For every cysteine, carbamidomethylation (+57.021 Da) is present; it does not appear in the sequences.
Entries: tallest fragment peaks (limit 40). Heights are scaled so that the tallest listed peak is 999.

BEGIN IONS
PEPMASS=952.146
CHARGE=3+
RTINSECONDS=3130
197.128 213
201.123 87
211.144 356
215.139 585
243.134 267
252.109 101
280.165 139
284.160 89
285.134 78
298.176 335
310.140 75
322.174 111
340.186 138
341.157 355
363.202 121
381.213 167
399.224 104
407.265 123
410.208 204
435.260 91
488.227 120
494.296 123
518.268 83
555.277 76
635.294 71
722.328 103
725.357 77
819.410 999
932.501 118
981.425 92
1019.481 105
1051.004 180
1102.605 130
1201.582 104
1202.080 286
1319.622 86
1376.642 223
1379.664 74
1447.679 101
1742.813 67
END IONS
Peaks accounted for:
| m/z | ion |
|---|---|
| 341.157 | y3 +HNA |
| 488.227 | y4 +F |
| 635.294 | y5 +F |
| 722.328 | y6 +S |
| 981.425 | y8 +CV |
| 1319.622 | y12 |
| 1376.642 | y13 +G |
| 1447.679 | y14 +A |
| 1742.813 | y17 +GTH |
| 1051.004 | y21^2 |
| 1201.582 | y24^2 +STI |
| 243.134 | b2 +EL |
| 340.186 | b3 +P |
| 322.174 | b3-H2O |
| 435.260 | b4-H2O |
| 215.139 | a2 |
| 280.165 | int PIS-H2O |
| 298.176 | int PIS |
| 399.224 | int PIST |
| 1202.080 | y24^2 M+1 |
Top hit: ELPISTIGSTIGTHAGPGAICVSFFHNA
Probability: 0.90
Mods: only the fixed ones; Elemental formula: C127H196N34O39S; Monoisotopic mass: 2853.4120 Da; Explained intensity: 51%; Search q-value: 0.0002

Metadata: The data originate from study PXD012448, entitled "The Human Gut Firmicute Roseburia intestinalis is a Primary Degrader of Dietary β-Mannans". Source species: Roseburia intestinalis L1-82. The sample: strain: L1-82; genome: PRJNA30005; medium: YCFA with 0.5% acetylated galactoglucomannan; time: mid-exponential phase. Enzyme used for proteolysis: trypsin. Note that the data were acquired on Q Exactive with HCD fragmentation.